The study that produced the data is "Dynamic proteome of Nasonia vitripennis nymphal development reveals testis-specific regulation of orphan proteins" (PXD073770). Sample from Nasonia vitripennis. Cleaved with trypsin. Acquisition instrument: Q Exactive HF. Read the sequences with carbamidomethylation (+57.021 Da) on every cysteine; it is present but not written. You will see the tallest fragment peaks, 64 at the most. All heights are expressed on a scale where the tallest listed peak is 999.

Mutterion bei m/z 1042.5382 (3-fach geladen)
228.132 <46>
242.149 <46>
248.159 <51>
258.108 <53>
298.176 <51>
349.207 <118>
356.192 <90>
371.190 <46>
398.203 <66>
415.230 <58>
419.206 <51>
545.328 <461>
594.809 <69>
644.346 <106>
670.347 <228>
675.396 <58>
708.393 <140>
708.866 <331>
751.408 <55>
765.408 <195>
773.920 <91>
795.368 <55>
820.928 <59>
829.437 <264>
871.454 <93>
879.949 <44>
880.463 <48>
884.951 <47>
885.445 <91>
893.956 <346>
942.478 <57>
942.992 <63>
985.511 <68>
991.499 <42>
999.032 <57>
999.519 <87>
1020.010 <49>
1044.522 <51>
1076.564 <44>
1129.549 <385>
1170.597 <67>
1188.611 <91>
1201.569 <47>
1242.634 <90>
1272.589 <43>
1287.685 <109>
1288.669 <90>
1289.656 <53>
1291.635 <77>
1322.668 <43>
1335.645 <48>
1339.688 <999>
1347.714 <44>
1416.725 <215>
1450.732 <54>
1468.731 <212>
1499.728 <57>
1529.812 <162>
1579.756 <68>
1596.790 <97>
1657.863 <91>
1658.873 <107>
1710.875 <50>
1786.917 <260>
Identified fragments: 248.159: y2 +TK | 349.207: y3 +T | 545.328: y5 +PV | 708.393: y6 +Y | 871.454: y7 +Y | 1129.549: y10 +SGN | 1242.634: y11 +I | 1339.688: y12 +P | 670.347: y12(2+) | 1468.731: y13 +E | 1596.790: y14 +Q | 675.396: b5 | 1188.611: b9 | 594.809: b9(2+) | 1287.685: b10 +V | 644.346: b10(2+) | 1416.725: b11 +E | 708.866: b11(2+) | 1529.812: b12 +L | 765.408: b12(2+) | 1657.863: b13 +Q | 829.437: b13(2+) | 1786.917: b14 +E | 893.956: b14(2+) | 942.478: b15(2+) +P | 999.032: b16(2+) +I | 1322.668: y12-NH3 | 1450.732: y13-H2O | 1579.756: y14-NH3 | 1170.597: b9-H2O | 820.928: b13-NH3(2+) | 884.951: b14-H2O(2+) | 885.445: b14-NH3(2+) | 228.132: internal LN | 242.149: internal LQ | 258.108: internal QE | 298.176: internal PIS | 371.190: internal ELQ | 1658.873: b13 isotope
Likeliest peptide: KLNYRPTWEVELQEPISGNYYPVTTK
Reliability: 99%
PTMs: none | Error: +1.9 ppm | Share of listed intensity explained: 80% | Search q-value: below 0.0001 | Measured neutral mass: 3124.593 Da | Residues whose order the peaks leave open: K1-R5, P6-E9, S17-N19, P22-V23, T25-K26